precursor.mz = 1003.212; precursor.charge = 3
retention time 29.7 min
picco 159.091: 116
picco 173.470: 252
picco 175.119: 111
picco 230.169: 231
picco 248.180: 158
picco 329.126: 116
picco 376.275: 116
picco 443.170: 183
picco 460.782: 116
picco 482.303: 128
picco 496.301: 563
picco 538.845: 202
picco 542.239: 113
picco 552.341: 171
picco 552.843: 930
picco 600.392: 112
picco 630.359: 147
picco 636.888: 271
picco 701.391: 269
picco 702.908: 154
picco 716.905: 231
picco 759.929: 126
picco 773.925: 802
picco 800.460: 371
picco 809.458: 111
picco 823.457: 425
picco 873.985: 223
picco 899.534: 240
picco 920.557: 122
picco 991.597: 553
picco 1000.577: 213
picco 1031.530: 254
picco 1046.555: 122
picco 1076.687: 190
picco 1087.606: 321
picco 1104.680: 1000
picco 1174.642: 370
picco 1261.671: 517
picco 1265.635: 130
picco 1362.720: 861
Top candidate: [+229.1629]-EK[+229.1629]GFAIPAC[+57.0215]NVTSSSTVVAALEAAR
Confidence in the match: near certain, 99%
Chemical formula: C125[13C]8H221N33[15N]2O41S; Calculated monoisotopic mass: 3006.6214 Da; Backbone bonds with an ion: 16 of 24; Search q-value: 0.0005; Neutral mass: 3006.614 Da; Order taken from the database: E1-F4, P7-A8, A20-A24
Peaks accounted for: 175.119 = y1 | 230.169 = tag ion | 329.126 = internal-PAC[+57.0215] | 443.170 = internal-PAC[+57.0215]N | 460.782 = b4++ | 496.301 = b5++ | 542.239 = internal-PAC[+57.0215]NV | 552.843 = b6++ | 630.359 = y6 | 636.888 = b8++ | 701.391 = y7 | 716.905 = b9++ | 773.925 = b10++ | 800.460 = y8 | 823.457 = b11++ | 873.985 = b12++ | 899.534 = y9 | 920.557 = b4 | 991.597 = b5 | 1000.577 = y10 | 1076.687 = a6 | 1087.606 = y11 | 1104.680 = b6 | 1174.642 = y12 | 1261.671 = y13 | 1362.720 = y14

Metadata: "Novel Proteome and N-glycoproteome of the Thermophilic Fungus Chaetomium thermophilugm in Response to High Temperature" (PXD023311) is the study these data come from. Derived from Thermochaetoides thermophila. Sample details: strain: CGMCC 3.17990; material: mycelium; medium: CCM medium; time: 3 days growth; temperature: 30, 50 and 55 °C mixed in one TMT set; fraction: 5. The digesting enzyme was trypsin. Which instrument and fragmentation? Q Exactive Plus and HCD.